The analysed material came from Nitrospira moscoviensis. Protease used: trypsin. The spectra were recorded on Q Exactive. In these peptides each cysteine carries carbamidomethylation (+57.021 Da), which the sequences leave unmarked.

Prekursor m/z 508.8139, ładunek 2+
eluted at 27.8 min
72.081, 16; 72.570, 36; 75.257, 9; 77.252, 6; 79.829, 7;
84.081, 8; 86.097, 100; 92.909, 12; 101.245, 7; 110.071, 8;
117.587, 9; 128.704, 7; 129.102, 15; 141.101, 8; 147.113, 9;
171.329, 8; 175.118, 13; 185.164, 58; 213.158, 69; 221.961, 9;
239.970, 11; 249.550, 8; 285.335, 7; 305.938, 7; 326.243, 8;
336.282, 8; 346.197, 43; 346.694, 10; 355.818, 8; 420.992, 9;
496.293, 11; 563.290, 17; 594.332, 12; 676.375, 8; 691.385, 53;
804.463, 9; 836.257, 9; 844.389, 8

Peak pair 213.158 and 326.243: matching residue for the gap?
The peaks are 113.085 apart, matching leucine or isoleucine (L/I) with residue mass 113.084.

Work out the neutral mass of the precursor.
Subtract 1.00728 from the m/z and multiply the result by 2: 1015.613 Da.

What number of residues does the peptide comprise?
9 residues in total.

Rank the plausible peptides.
IVIPAGYRK (almost certain, 99%)

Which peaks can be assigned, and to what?
72.081: imm. V; 84.081: imm. K-NH3; 86.097: imm. L/I; 129.102: y1-H2O; 147.113: y1; 185.164: a2; 213.158: b2; 326.243: b3; 346.197: y6²⁺; 594.332: y5; 691.385: y6; 804.463: y7

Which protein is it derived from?
Transcriptional regulator, AbrB family (NITMOv2_3010, A0A0K2GEP4), residues 14 to 22.

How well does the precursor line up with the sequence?
Referenced to the computed m/z of 508.8162, the error is -4.5 ppm.